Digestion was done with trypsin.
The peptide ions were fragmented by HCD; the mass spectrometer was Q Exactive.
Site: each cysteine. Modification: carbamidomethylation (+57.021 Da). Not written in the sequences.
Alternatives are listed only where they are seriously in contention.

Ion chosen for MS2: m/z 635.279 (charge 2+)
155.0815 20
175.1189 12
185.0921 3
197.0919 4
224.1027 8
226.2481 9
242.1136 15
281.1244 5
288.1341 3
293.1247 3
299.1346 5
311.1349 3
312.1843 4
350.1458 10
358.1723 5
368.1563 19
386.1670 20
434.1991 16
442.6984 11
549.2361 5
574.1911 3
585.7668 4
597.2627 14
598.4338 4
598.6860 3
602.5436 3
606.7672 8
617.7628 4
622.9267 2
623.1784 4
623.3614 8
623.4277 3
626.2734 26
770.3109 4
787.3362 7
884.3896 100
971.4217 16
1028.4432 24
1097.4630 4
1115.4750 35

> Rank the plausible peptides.
  GPSGSPW[+3.9949]YGSDR, very likely

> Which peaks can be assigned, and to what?
175.1189 is y1+, 434.1991 is y4+, 597.2627 is y5+, 787.3362 is y6+, 884.3896 is y7+, 442.6984 is y7++, 971.4217 is y8+, 1028.4432 is y9+, 1115.4750 is y10+, 606.7672 is y11++, 155.0815 is b2+, 242.1136 is b3+, 299.1346 is b4+, 386.1670 is b5+, 770.3109 is y6-NH3+, 1097.4630 is y10-H2O+, 549.2361 is y10-H2O++, 224.1027 is b3-H2O+, 281.1244 is b4-H2O+, 368.1563 is b5-H2O+, 358.1723 is a5+, 626.2734 is p-H2O++, 185.0921 is PS internal, 288.1341 is PW[+3.9949] internal